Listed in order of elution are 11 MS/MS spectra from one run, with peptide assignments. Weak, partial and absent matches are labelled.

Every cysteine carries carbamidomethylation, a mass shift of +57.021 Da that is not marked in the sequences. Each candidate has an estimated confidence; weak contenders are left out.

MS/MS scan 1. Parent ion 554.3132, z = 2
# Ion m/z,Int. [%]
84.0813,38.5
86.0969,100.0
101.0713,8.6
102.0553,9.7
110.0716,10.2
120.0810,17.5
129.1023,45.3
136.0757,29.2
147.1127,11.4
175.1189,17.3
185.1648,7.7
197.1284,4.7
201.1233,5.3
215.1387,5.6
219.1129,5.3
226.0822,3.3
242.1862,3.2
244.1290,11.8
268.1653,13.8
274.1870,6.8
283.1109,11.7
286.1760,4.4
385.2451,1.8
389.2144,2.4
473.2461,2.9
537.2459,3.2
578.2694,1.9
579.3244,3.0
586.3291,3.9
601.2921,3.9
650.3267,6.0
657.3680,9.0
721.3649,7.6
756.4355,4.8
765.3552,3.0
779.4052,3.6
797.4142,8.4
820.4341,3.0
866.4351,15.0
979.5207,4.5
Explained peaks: y1 (175.1189); y4 (537.2459); y5 (650.3267); y6 (721.3649); y7 (820.4341); b3 (286.1760); b4 (385.2451); y4-CH4SO (473.2461); y5-CH4SO (586.3291); y6-CH4SO (657.3680); y7-CH4SO (756.4355); b3-H2O (268.1653); L/I immonium (86.0969); Q immonium (101.0713)
Sequence: ATIVALSQM(+15.99)R selected as M+2
Chance of being right: 80%

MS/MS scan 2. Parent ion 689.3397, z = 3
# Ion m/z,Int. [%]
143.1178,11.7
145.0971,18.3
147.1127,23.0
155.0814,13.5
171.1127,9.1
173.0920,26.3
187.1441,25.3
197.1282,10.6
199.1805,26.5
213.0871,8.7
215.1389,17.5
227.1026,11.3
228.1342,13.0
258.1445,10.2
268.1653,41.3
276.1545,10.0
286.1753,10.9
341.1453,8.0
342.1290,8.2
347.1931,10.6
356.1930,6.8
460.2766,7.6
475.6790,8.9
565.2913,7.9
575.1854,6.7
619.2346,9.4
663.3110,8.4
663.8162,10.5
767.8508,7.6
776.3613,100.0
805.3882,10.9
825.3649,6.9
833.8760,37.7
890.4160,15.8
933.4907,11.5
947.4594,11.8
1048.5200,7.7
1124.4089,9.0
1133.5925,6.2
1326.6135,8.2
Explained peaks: y1 (147.1127); y2 (276.1545); y3 (347.1931); y4 (460.2766); y7 (805.3882); y8 (933.4907); y9 (1048.5200); y11 2+ (663.3110); y13 2+ (776.3613); y14 2+ (833.8760); y15 2+ (890.4160); b2 (173.0920); b3 (286.1753); y2-H2O (258.1445); y13-NH3 2+ (767.8508); y14-NH3 2+ (825.3649); b2-H2O (155.0814); b3-H2O (268.1653); a2 (145.0971); internal-TL-CO (187.1441); internal-TL-H2O (197.1282); internal-DP (213.0871); internal-TL (215.1389); internal-PE (227.1026); internal-PEN (341.1453); internal-DPE (342.1290); internal-PENYD (619.2346); y11 2+ isotope (663.8162)
Sequence: ATLIDPENYDKSEELAEK selected as M+1
Chance of being right: 99%

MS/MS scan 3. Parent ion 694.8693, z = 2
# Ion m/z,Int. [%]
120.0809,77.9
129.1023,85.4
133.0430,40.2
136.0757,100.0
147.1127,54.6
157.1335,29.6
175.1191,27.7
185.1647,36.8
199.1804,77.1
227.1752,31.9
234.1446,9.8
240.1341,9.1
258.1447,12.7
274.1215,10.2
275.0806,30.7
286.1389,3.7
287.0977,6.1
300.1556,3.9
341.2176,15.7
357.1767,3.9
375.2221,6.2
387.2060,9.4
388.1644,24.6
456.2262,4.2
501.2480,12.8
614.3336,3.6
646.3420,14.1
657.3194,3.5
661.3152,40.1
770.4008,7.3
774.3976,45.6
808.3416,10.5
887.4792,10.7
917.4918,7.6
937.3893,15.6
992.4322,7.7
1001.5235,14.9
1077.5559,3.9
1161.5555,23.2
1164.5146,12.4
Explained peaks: y1 (147.1127); y3 (375.2221); y6 (661.3152); y7 (774.3976); y8 (887.4792); y9 (1001.5235); y10 (1161.5555); b2 (227.1752); b3 (387.2060); b4 (501.2480); b5 (614.3336); y1-H2O (129.1023); y2-H2O (258.1447); a2 (199.1804); internal-GND (287.0977); internal-NLL (341.2176); internal-LCN (388.1644); C(cam) immonium (133.0430)
Sequence: ILCNLLGNDVEK selected as M+1
Chance of being right: 99%

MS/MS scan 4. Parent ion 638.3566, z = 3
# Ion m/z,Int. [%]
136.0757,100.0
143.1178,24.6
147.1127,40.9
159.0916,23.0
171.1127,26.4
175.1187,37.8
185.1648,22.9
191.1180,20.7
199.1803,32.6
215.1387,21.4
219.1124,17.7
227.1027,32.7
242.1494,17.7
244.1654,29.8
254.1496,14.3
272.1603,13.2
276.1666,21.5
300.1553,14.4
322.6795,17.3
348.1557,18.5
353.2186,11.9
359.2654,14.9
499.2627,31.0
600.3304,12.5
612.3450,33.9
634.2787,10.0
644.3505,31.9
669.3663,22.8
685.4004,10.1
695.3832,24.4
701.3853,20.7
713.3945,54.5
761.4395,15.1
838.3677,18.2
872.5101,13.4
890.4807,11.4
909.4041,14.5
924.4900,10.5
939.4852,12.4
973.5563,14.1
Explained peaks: y1 (147.1127); y3 (359.2654); y8 (872.5101); y9 (973.5563); y11 2+ (600.3304); b4 (499.2627); b5 (612.3450); b6 (713.3945); b8 (939.4852); b6-H2O (695.3832); a6 (685.4004); internal-DAI (300.1553)
Sequence: NRIDLTPETDVDAILVK selected as M+1
Chance of being right: 90%

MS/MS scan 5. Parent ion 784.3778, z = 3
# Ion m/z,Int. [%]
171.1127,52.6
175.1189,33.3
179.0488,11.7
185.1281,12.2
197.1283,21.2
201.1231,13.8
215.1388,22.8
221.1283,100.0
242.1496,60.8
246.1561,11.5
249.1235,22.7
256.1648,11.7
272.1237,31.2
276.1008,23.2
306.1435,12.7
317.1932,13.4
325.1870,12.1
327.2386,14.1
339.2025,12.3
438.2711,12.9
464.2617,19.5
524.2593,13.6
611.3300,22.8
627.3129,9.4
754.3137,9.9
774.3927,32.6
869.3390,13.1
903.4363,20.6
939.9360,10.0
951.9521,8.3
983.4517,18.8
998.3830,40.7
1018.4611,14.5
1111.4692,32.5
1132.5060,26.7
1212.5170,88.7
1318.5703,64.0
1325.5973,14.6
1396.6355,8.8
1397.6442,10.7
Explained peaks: y15 2+ (939.9360); y16 2+ (983.4517); b3 (272.1237)
Sequence: AAELSGDFKELM(+15.99)DLCDKYTK selected as M+1
Chance of being right: 60%

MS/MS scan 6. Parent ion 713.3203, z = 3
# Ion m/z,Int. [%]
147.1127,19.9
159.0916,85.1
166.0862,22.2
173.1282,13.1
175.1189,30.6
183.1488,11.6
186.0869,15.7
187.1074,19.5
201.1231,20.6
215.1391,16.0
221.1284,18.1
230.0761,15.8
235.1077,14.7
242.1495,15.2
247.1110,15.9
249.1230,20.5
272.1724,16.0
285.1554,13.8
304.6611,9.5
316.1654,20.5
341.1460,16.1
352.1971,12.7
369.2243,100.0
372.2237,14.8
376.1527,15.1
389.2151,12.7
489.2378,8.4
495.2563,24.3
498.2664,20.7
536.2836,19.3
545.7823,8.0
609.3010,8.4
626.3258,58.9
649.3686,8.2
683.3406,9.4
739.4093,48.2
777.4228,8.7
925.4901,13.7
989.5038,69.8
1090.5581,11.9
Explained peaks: y1 (175.1189); y2 (272.1724); y3 (369.2243); y4 (498.2664); y5 (626.3258); y6 (739.4093); y7 (925.4901); b2 (247.1110); b3 (376.1527); b4 (489.2378); y3-NH3 (352.1971); y5-NH3 (609.3010); y5-H2O 2+ (304.6611); internal-IQ (242.1495); W immonium (159.0916)
Sequence: VM(+15.99)ELMDTCDTWIQEPPR selected as M+1
Chance of being right: 99%

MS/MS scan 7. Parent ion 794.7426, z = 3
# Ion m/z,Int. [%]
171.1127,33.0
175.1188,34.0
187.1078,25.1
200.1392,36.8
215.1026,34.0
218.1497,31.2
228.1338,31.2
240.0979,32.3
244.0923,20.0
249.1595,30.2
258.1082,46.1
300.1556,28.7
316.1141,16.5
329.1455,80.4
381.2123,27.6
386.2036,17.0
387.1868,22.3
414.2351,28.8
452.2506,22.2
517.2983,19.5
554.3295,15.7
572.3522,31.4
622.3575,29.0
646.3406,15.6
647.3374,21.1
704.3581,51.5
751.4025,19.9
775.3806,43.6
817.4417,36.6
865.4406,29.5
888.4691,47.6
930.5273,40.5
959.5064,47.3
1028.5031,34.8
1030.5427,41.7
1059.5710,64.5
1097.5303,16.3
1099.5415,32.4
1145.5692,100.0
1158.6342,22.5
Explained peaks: y2 (218.1497); y3 (381.2123); y4 (452.2506); y6 (622.3575); y7 (751.4025); y8 (865.4406); y9 (1028.5031); y10 (1099.5415); b2 (171.1127); b6 (554.3295); y2-H2O (200.1392); y21-NH3 2+ (1097.5303); internal-EGL (300.1556); internal-QEA (329.1455); internal-AQSV (386.2036)
Sequence: LGIAAQSVGVEQEAYNEGLAYAK selected as M+1
Chance of being right: 90%

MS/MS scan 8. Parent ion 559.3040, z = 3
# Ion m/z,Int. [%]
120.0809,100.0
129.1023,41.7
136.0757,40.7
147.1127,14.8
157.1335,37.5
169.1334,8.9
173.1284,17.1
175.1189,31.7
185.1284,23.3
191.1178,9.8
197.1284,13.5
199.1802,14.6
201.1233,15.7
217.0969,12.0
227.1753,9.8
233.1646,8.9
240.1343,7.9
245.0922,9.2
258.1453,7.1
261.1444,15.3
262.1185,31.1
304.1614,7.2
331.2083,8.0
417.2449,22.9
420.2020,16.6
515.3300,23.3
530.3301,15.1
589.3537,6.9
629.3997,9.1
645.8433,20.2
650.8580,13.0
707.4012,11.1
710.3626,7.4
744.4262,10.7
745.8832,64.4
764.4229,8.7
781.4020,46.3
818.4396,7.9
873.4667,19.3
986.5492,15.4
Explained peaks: y1 (175.1189); y2 (304.1614); y3 (417.2449); y4 (530.3301); y5 (629.3997); y6 (744.4262); y7 (873.4667); y8 (986.5492); y11 2+ (650.8580); y12 2+ (707.4012); y13 2+ (764.4229); b2 (262.1185); b2-NH3 (245.0922); F immonium (120.0809)
Sequence: FNIGEKLEDVIIER selected as M+1
Chance of being right: 90%

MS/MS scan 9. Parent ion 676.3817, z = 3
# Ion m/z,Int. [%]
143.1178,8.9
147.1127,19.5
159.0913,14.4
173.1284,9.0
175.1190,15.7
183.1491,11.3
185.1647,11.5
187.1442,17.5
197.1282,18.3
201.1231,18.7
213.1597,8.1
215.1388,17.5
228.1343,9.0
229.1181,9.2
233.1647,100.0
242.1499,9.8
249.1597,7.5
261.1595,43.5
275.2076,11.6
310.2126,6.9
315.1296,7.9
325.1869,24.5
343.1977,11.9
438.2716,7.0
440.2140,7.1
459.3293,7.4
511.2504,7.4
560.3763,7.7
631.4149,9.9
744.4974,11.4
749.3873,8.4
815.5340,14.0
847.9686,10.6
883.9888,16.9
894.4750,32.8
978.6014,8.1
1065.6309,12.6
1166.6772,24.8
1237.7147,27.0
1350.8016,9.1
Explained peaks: y1 (147.1127); y2 (275.2076); y4 (459.3293); y5 (560.3763); y6 (631.4149); y7 (744.4974); y8 (815.5340); y9 (978.6014); y10 (1065.6309); y11 (1166.6772); y12 (1237.7147); y13 (1350.8016); y17 2+ (847.9686); b2 (261.1595); a2 (233.1647); internal-TL-CO (187.1442); internal-TL-H2O (197.1282); internal-TL (215.1388); internal-AGAD (315.1296)
Sequence: LFAGADTLATSYALATAIKK selected as M+1
Chance of being right: 99%

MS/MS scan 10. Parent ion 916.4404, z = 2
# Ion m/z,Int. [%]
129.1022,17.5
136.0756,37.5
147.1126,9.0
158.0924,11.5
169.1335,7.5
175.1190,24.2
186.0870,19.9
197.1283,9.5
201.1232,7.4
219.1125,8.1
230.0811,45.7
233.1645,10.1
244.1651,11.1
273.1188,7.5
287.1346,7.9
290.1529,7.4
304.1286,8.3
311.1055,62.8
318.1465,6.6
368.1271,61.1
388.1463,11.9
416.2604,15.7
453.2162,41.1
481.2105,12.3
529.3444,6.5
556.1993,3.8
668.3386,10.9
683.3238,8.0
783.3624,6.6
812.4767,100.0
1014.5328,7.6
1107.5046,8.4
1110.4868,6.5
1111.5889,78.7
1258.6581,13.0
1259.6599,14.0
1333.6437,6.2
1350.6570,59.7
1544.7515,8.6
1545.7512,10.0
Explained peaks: y1 (147.1126); y2 (244.1651); y5 (668.3386); y6 (783.3624); y11 (1350.6570); b2 (311.1055); b3 (368.1271); b4 (481.2105); y1-H2O (129.1022); b3-CH4SO (304.1286); a4 (453.2162); internal-M(+15.99)GI (318.1465); internal-PVEEID (683.3238); Y immonium (136.0756)
Sequence: YM(+15.99)GIPVEEIDYNFPK selected as M+1
Chance of being right: 99%

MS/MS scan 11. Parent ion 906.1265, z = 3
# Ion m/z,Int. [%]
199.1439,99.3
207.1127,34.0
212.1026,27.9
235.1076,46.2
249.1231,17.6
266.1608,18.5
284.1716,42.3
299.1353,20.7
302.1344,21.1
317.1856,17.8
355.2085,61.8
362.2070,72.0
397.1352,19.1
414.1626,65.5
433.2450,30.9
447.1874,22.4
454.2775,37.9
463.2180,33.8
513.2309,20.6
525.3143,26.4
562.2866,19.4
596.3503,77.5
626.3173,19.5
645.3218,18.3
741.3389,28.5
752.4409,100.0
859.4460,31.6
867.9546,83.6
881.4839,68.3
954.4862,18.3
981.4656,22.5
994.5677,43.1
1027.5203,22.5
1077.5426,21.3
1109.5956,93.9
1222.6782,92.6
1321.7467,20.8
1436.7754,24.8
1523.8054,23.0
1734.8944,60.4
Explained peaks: y2 (284.1716); y3 (355.2085); y4 (454.2775); y5 (525.3143); y6 (596.3503); y8 (752.4409); y9 (881.4839); y10 (994.5677); y11 (1109.5956); y12 (1222.6782); y13 (1321.7467); y14 (1436.7754); y15 (1523.8054); y17 (1734.8944); y17 2+ (867.9546); y21 2+ (1077.5426); b2 (199.1439); b3 (362.2070); b4 (433.2450); b5 (562.2866); b9 (981.4656); y2-H2O (266.1608); y17-NH3 2+ (859.4460); b6-H2O (645.3218); internal-YA-CO (207.1127); internal-NP (212.1026); internal-YA (235.1076); internal-TF (249.1231); internal-PNS (299.1353); internal-AET (302.1344); internal-PNSD (414.1626); internal-VYAE (463.2180); internal-PNSDV (513.2309); internal-PNSDVL (626.3173)
Sequence: VVYAETFGNPNSDVLDLEGVAAVAHK selected as M+1
Chance of being right: 98%

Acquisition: Digestion of the proteins employed trypsin. The instrument in this experiment was Q Exactive HF.